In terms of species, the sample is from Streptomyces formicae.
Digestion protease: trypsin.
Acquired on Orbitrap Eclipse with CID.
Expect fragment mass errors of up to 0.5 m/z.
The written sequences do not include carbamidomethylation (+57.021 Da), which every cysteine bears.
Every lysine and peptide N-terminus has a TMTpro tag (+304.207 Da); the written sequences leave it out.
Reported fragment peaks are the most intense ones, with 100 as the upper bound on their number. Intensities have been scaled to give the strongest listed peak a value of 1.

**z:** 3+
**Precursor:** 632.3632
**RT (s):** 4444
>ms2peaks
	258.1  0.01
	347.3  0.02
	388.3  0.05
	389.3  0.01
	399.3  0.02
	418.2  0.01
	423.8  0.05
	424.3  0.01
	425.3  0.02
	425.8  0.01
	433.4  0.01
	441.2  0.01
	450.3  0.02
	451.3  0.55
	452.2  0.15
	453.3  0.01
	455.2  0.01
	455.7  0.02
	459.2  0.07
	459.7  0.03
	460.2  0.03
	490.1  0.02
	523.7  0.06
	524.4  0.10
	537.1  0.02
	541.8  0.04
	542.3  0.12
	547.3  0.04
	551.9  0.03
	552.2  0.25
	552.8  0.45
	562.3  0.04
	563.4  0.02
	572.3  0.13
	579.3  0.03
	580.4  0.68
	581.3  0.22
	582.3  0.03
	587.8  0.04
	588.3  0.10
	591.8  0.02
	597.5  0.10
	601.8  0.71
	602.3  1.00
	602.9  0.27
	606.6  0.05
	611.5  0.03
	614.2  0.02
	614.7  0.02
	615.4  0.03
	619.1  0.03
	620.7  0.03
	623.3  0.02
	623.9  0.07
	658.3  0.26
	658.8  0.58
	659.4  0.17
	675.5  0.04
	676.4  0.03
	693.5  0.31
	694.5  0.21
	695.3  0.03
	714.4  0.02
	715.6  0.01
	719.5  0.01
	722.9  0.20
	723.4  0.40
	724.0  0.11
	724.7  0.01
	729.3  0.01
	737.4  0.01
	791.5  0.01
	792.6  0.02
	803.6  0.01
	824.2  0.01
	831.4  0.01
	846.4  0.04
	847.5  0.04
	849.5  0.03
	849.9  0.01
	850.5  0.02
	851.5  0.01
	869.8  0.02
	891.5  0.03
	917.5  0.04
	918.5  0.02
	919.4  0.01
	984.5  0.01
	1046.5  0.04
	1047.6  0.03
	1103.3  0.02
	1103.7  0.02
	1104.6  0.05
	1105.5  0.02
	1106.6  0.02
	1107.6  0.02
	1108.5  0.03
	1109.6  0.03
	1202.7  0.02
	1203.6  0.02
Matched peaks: 451.3 is y1 | 452.2 is y1 M+1 | 459.2 is b6 2+ | 580.4 is y2 | 581.3 is y2 M+1 | 602.3 is b9 2+ | 658.8 is b10 2+ | 675.5 is y3-H2O | 693.5 is y3 | 722.9 is b11 2+ | 792.6 is y4 | 846.4 is b5 | 849.5 is y5 | 917.5 is b6 | 918.5 is b6 M+1 | 1046.5 is b7 | 1202.7 is b9 | 1203.6 is b9 M+1
Top candidate: NLDQAAEGVLEK
Estimated probability: 99%
Formula: C70[13C]14H141N17[15N]4O27 | Calculated monoisotopic mass: 1894.0657 Da | Matched intensity: 45% | Backbone bonds with an ion: 7 of 11 | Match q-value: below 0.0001 | Organism: Streptomyces formicae | Measured neutral mass: 1894.068 Da